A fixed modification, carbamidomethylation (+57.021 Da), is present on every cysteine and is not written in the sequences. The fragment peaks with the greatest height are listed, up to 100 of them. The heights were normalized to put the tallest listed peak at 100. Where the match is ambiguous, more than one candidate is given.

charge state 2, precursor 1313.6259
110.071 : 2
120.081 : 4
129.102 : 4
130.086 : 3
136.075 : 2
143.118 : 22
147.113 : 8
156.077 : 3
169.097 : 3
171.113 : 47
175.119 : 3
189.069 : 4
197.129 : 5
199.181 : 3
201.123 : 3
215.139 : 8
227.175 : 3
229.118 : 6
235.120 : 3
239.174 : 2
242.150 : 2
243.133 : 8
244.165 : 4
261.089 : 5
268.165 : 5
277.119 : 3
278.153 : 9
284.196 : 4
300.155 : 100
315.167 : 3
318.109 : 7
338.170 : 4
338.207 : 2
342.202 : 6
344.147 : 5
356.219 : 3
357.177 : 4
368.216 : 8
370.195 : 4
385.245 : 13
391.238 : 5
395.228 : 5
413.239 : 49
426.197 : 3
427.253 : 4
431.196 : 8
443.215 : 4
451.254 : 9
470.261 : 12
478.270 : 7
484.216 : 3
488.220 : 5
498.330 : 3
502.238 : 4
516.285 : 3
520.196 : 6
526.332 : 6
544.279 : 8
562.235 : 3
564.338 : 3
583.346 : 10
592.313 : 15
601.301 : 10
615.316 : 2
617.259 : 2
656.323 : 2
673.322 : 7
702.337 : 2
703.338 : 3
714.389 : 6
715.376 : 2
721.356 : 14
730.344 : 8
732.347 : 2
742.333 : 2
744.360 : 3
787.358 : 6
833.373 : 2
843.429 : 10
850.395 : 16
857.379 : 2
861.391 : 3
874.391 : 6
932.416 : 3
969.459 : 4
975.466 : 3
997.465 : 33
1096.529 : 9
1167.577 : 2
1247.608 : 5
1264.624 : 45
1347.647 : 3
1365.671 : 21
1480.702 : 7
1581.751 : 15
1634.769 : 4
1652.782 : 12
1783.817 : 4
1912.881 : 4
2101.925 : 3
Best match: AVEIIGMEMATDTPAVFEENSLMK
Chance of being right: 99%
Molecular formula: C113H184N26O39S3
Mass error: -0.1 ppm
Backbone bonds with an ion: 21 of 23
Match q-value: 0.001
Precursor neutral mass: 2625.237 Da
Ions assigned:
* 120.081 = F immonium
* 129.102 = y1-H2O
* 130.086 = y1-NH3
* 143.118 = a2
* 147.113 = y1
* 169.097 = internal PA
* 171.113 = b2
* 189.069 = internal GM
* 199.181 = internal II-CO
* 201.123 = internal SL
* 215.139 = internal EI-CO
* 227.175 = internal II
* 229.118 = internal VE
* 243.133 = internal EI
* 261.089 = internal ME
* 268.165 = internal PAV
* 277.119 = internal FE
* 278.153 = y2
* 284.196 = internal IIG
* 300.155 = b3
* 315.167 = internal NSL
* 318.109 = internal GME
* 338.207 = internal EII-H2O
* 342.202 = internal VEI
* 356.219 = internal EII
* 385.245 = a4
* 391.238 = y3
* 395.228 = b4-H2O
* 413.239 = b4
* 431.196 = internal IGME
* 478.270 = y4
* 544.279 = internal PAVFE
* 583.346 = b6
* 592.313 = y5
* 673.322 = internal PAVFEE
* 703.338 = y6-H2O
* 714.389 = b7
* 721.356 = y6
* 732.347 = y13-NH3 2+
* 833.373 = y7-NH3
* 843.429 = b8
* 850.395 = y7
* 997.465 = y8
* 1096.529 = y9
* 1167.577 = y10
* 1247.608 = y11-NH3
* 1264.624 = y11
* 1365.671 = y12
* 1480.702 = y13
* 1581.751 = y14
* 1634.769 = y15-H2O
* 1652.782 = y15
* 1783.817 = y16
* 1912.881 = y17

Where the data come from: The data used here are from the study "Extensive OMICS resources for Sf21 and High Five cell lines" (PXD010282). The study covers Spodoptera frugiperda and Trichoplusia ni. Conditions of this sample: strain: Sf21; material: cells; extract: tryptic peptides, high pH reversed-phase prefractionated; method: MaxQuant Andromeda peak list, HCD FTMS. Proteolysis: trypsin. Fragment peaks have been charge-reduced to 1+ wherever their charge could be determined.